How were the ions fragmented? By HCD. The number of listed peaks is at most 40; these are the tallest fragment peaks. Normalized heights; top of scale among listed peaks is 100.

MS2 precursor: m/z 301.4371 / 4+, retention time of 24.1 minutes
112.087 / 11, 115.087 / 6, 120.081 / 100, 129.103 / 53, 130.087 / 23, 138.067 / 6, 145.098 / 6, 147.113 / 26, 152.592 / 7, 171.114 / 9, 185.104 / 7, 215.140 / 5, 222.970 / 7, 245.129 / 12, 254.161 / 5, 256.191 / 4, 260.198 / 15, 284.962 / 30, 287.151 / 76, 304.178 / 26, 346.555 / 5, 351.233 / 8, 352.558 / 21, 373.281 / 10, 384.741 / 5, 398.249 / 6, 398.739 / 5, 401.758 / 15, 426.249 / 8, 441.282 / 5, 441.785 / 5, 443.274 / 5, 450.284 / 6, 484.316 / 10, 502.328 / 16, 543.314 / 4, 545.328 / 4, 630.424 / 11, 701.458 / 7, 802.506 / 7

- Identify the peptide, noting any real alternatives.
    FRPTAKELLK, probability 0.99

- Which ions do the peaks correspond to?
  imm(R-NH3) 112.09
imm(F) 120.08
y1-H2O 129.10
y1-NH3 130.09
y1 147.11
b2^2 152.59
internal RP 254.16
y2 260.20
b2-NH3 287.15
b2 304.18
y6^2 351.23
y9^3 352.56
y3 373.28
y7^2 401.76
internal RPTA 426.25
y8-H2O^2 441.28
y8-H2O^2 iso1 441.79
y8^2 450.28
y4-H2O 484.32
y4 502.33
y5 630.42
y6 701.46
y7 802.51

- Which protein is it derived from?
  Serine/threonine-protein kinase 24 (STK24, Q9Y6E0), residues 273 to 282; the same sequence is also encoded elsewhere (other genes: 2).